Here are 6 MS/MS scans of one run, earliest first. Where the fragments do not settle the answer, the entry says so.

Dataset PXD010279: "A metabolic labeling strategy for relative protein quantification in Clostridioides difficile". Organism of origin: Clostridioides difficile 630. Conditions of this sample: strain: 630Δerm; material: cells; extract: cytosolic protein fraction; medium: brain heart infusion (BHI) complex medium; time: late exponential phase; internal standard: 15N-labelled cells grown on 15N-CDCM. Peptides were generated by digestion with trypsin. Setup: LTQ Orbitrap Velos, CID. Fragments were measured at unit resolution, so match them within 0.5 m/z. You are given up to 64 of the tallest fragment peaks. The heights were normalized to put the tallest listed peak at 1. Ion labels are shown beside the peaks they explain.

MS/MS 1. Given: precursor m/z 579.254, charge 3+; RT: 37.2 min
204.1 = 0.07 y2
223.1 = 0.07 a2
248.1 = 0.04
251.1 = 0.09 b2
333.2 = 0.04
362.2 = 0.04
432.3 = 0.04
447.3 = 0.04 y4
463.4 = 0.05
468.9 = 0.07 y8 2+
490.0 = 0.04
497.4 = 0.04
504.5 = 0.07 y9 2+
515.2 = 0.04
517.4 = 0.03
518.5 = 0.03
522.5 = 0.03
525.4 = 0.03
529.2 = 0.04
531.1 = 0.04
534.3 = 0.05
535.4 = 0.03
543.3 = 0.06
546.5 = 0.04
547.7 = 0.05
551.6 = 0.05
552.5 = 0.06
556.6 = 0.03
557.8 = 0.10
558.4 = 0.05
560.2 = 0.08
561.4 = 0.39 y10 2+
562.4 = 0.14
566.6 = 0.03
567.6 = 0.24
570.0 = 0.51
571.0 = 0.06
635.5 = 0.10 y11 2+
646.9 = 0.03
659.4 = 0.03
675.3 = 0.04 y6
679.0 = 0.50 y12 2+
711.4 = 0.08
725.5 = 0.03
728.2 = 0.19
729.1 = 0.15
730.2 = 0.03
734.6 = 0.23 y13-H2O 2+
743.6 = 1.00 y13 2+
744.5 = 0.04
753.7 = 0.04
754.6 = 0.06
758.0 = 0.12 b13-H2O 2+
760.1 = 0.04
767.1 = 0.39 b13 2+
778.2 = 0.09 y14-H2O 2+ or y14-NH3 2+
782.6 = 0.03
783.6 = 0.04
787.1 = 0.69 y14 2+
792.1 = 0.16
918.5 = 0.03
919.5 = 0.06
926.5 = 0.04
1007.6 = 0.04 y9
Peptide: YSESM[Oxidation]N[Deamidated]ANFIDKDGK
Confidence in the match: 0.90
Other possibilities: YSESM[Oxidation]NAN[Deamidated]FIDKDGK, probability 0.05

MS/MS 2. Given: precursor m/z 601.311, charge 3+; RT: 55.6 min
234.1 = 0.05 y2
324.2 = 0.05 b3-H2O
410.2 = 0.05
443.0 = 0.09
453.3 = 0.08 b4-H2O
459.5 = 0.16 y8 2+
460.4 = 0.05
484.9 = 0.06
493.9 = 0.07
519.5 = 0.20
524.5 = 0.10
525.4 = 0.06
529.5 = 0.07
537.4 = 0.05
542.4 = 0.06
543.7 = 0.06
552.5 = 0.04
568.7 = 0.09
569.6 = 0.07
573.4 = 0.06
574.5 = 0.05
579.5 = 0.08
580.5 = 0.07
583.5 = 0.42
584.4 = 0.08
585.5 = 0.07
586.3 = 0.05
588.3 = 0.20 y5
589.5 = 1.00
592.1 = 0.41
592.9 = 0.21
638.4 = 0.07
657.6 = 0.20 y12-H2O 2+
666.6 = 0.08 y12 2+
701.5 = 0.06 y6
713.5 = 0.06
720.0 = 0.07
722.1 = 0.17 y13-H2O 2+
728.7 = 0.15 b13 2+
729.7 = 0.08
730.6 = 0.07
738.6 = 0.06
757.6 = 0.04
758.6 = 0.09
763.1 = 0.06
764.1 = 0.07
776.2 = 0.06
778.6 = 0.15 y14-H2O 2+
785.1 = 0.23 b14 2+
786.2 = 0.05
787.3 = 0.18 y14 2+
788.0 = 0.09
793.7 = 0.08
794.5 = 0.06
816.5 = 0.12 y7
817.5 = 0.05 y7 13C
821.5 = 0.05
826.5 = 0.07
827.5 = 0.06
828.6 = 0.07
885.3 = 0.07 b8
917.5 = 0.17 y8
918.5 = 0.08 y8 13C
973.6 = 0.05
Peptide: EVLEN[Deamidated]NNATDIQIISK
Confidence in the match: 0.50
Other possibilities: EVLENNN[Deamidated]ATDIQIISK, probability 0.30; EVLENN[Deamidated]NATDIQIISK, probability 0.20

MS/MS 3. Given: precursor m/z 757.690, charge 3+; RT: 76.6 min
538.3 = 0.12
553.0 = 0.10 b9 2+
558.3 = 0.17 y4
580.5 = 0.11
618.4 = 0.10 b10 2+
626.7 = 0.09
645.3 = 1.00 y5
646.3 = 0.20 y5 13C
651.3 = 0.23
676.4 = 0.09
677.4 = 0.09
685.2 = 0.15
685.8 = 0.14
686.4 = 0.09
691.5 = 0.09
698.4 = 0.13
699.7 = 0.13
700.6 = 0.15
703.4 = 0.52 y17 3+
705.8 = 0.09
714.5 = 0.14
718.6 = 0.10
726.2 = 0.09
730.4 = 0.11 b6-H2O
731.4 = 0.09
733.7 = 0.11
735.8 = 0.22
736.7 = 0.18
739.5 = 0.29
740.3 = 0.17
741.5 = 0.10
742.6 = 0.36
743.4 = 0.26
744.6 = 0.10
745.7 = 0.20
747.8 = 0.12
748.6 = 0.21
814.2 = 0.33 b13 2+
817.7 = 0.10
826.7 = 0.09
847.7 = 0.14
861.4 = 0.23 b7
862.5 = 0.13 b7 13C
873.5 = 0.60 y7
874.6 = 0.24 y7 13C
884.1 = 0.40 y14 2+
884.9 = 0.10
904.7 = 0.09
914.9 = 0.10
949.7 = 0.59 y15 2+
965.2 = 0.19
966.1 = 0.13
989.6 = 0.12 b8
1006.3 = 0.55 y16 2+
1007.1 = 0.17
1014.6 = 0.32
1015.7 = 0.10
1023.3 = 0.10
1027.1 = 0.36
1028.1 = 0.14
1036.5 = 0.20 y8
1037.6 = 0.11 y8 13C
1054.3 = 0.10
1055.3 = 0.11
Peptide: YPLMNEIKDMYLN[Deamidated]SYYGR
Confidence in the match: 0.95

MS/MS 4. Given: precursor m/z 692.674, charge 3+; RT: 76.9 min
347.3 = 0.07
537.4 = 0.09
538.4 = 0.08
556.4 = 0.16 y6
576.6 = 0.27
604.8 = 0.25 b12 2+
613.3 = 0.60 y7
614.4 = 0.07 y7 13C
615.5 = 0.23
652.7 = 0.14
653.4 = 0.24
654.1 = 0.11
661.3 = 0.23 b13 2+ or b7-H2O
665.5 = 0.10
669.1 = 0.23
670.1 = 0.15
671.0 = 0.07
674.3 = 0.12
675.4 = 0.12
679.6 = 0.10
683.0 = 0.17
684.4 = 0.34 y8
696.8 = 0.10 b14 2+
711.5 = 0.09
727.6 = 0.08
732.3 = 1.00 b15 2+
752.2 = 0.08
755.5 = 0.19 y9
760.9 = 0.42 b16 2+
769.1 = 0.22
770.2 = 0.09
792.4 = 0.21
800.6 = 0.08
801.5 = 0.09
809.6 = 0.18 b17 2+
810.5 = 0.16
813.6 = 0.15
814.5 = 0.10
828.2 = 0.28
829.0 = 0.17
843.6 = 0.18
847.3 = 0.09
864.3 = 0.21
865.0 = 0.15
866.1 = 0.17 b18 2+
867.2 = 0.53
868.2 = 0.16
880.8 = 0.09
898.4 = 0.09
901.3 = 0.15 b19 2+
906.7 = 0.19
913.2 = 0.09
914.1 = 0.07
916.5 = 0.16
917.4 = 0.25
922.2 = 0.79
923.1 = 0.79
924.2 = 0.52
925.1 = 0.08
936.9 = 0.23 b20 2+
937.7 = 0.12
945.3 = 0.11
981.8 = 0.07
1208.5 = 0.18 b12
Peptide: DGYGNN[Deamidated]GMLVDALAAGPLAAGK
Confidence in the match: 0.75
Other possibilities: DGYGN[Deamidated]NGMLVDALAAGPLAAGK, probability 0.15

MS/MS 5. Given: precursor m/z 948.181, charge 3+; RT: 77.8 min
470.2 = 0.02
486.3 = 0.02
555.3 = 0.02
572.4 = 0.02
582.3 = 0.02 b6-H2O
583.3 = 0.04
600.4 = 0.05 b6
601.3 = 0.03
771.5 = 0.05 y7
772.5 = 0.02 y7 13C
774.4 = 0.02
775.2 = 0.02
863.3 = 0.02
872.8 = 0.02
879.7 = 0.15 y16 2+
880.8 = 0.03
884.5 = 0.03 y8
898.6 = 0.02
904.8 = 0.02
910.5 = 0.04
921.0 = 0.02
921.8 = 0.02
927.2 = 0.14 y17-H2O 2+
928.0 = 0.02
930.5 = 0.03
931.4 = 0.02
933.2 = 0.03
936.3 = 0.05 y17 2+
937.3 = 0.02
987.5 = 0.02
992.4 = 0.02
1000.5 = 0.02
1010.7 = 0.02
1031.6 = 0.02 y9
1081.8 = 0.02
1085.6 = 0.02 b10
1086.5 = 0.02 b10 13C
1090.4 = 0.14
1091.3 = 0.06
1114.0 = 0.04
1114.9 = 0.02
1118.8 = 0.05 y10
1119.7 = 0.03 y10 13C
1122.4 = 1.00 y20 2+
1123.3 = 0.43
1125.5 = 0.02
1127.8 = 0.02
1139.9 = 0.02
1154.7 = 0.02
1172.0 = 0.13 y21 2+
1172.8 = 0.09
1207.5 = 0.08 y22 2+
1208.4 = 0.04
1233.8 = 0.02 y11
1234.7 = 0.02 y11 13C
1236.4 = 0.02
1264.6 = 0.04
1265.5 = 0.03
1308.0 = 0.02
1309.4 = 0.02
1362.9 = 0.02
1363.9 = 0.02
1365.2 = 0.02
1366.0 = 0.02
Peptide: LNSN[Deamidated]AVPM[Oxidation]QLPIGKEDSFIGIIDLLK
Confidence in the match: 0.60
Other possibilities: LN[Deamidated]SNAVPM[Oxidation]QLPIGKEDSFIGIIDLLK, probability 0.20; LNSNAVPM[Oxidation]Q[Deamidated]LPIGKEDSFIGIIDLLK, probability 0.15

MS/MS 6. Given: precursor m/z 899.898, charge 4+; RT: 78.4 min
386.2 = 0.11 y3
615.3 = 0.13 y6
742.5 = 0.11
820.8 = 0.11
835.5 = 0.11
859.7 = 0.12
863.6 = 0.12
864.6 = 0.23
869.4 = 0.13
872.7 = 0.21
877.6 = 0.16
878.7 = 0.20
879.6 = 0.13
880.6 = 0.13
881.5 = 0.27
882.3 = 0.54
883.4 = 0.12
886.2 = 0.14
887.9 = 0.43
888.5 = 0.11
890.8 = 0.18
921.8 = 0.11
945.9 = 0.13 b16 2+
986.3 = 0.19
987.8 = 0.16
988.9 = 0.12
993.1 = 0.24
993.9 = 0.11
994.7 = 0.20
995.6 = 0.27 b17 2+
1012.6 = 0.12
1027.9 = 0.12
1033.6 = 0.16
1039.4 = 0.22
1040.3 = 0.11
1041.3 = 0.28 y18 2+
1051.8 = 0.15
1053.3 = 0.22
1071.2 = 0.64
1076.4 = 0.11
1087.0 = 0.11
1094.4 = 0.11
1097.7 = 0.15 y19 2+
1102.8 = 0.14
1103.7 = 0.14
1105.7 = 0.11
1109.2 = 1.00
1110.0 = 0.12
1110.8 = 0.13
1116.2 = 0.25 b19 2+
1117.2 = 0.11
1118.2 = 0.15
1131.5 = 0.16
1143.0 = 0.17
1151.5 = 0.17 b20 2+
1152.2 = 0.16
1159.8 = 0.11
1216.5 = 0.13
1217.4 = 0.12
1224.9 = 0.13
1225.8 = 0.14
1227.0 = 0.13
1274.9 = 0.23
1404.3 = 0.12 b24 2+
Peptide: EFGVEESKFM[Oxidation]DSIDEMVIQAFDDQC[Propionamide]TGANPR with an M+1 precursor
Confidence in the match: 0.45
Other possibilities: EFGVEESKFMDSIDEM[Oxidation]VIQAFDDQC[Propionamide]TGANPR with an M+1 precursor, probability 0.45